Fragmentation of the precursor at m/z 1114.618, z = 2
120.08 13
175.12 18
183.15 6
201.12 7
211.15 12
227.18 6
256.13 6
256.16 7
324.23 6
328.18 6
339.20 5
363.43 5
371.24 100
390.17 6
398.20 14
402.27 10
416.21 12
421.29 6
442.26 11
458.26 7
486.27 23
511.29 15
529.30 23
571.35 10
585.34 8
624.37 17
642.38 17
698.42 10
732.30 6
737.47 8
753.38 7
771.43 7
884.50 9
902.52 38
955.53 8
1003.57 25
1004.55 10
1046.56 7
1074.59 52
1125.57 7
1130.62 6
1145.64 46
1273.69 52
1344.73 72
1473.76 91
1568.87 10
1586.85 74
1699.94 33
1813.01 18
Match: ATTAALLLEAQAATGFLVDPVR
Posterior probability: 99%
Other contenders: none in contention
Modified residues: none; Molecular formula: C100H166N26O31; Calculated mass: 2227.2212 Da; Intensity explained: 85%; Bond coverage: 15 of 21; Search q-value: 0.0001; Observed mass: 2227.221 Da; Residues the ladder does not order: A1-A5, G15-F16, P20-V21
Fragment assignments: 120.08 is imm F, 175.12 is y1, 227.18 is int. LL, 256.13 is b3-18, 256.16 is int. AAL, 371.24 is y3, 398.20 is b5-18, 416.21 is b5, 486.27 is y4, 511.29 is b6-18, 529.30 is b6, 585.34 is y5, 624.37 is b7-18, 642.38 is b7, 698.42 is y6, 737.47 is b8-18, 884.50 is b9, 902.52 is y8, 955.53 is b10, 1003.57 is y9, 1074.59 is y10, 1145.64 is y11, 1273.69 is y12, 1344.73 is y13, 1473.76 is y14, 1568.87 is y15-18, 1586.85 is y15, 1699.94 is y16, 1813.01 is y17

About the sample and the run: The sample was prepared from Homo sapiens. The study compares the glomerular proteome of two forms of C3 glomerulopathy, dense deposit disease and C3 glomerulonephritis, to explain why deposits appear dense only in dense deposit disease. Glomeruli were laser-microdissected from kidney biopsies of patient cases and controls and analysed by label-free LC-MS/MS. Conditions of this sample: material: laser-microdissected glomeruli (FFPE kidney biopsy). The digesting enzyme was trypsin.